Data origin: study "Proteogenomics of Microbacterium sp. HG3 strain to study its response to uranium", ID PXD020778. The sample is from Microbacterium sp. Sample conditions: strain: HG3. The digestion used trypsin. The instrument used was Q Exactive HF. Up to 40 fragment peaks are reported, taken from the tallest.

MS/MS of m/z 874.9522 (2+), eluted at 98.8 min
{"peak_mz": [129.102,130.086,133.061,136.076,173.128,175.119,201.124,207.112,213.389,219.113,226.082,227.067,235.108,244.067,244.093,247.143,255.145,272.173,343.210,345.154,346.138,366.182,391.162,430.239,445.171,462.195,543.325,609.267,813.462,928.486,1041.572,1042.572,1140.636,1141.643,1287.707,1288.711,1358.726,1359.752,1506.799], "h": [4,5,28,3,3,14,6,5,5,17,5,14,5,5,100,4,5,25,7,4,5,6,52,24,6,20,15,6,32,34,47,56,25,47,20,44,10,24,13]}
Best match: DQFAFVLDGNVISAPR, very high
Modified residues: none
Monoisotopic mass: 1747.8893 Da
Precursor error: +0.3 ppm
Share of listed intensity explained: 74%
Bonds covered: 12 of 15
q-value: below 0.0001
From protein: Protein translocase subunit SecD (secD, A0ACD4BAY9)
Position in protein: 276-291
Observed mass: 1747.890 Da
Stretches of unproven order: D1-Q2, G9-V11
Annotated peaks:
mz,ion
173.128,int IS-28
175.119,y1
201.124,int IS
219.113,int FA
226.082,b2-18
227.067,b2-17
244.093,b2
247.143,int FV
255.145,y2-17
272.173,y2
343.210,y3
366.182,int FAF
391.162,b3
430.239,y4
445.171,b4-17
462.195,b4
543.325,y5
609.267,b5
813.462,y8
928.486,y9
1041.572,y10
1042.572,y10 M+1
1140.636,y11
1287.707,y12
1358.726,y13